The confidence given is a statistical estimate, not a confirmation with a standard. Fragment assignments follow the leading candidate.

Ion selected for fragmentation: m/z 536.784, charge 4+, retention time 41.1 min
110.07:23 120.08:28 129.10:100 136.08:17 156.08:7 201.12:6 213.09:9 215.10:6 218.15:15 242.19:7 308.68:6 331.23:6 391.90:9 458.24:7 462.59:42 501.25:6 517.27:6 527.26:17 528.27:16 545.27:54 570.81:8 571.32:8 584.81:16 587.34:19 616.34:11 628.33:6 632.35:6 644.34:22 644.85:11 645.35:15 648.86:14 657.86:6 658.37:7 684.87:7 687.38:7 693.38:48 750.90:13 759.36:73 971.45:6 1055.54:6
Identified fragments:
759.36 b7
545.27 b5
693.38 y12++
462.59 y12+++
644.34 b6
587.34 y10++
527.26 b5-H2O
645.35 y11++ 13C
218.15 y2
750.90 y13++
644.85 y11++
616.34 a6
213.09 int DP
391.90 y10+++
458.24 b4
684.87 y12-NH3++
242.19 int LK
517.27 a5
201.12 y2-NH3
331.23 y3
628.33 int PDMRK
215.10 int VD
971.45 b9
Best match: ARETSVDPDMRKGLQELKA, 0.90
PTMs: none | Monoisotopic mass: 2143.1056 Da | Bonds covered: 8 of 18 | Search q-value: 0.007 | Measured neutral mass: 2143.107 Da

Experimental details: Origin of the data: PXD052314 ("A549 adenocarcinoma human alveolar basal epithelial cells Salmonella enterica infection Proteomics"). The study covers Escherichia coli and Homo sapiens. Sample conditions: strain: A549; material: cells. Peptides analyzed as is, no protease digest. The measurements used Orbitrap Exploris 480 as the mass spectrometer and HCD for fragmentation.